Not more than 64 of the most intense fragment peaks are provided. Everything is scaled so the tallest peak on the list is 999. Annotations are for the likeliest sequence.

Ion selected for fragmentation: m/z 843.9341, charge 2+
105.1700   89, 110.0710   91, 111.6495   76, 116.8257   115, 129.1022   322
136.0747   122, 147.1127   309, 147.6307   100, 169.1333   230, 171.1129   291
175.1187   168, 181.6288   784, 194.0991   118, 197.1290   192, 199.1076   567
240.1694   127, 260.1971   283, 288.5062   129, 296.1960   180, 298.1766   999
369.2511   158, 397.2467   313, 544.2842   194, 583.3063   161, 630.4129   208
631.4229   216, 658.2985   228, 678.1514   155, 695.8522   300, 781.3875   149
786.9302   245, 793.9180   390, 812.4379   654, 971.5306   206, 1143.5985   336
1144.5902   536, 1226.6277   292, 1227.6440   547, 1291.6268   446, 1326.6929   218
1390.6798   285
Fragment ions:
* 147.1127 = y1+ +K
* 260.1971 = y2+ +L
* 630.4129 = y5+ +KEI
* 971.5306 = y8+ +EPD
* 1143.5985 = y10+ +GD
* 199.1076 = b2+ +TP
* 298.1766 = b3+ +V
* 397.2467 = b4+ +V
* 544.2842 = b5+ +M[Oxidation]
* 129.1022 = y1-H2O+
* 1226.6277 = y11-CH4SO+
* 171.1129 = a2+
* 369.2511 = a4+
* 296.1960 = int(PVV)
* 583.3063 = int(PDKEI)
Candidate peptides:
  TPVVM[Oxidation]GDEPDKEILK - near certain, 99%
Mass error: -0.6 ppm | Matched intensity: 42% | Backbone bonds with an ion: 8 of 14 | Precursor neutral mass: 1685.854 Da | Order taken from the database: T1-P2, G6-D7, E8-D10, K11-I13

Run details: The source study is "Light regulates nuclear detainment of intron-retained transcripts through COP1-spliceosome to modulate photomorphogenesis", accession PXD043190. organism=Arabidopsis thaliana. The digesting enzyme was trypsin. Fragmentation: HCD; instrument: Orbitrap Fusion.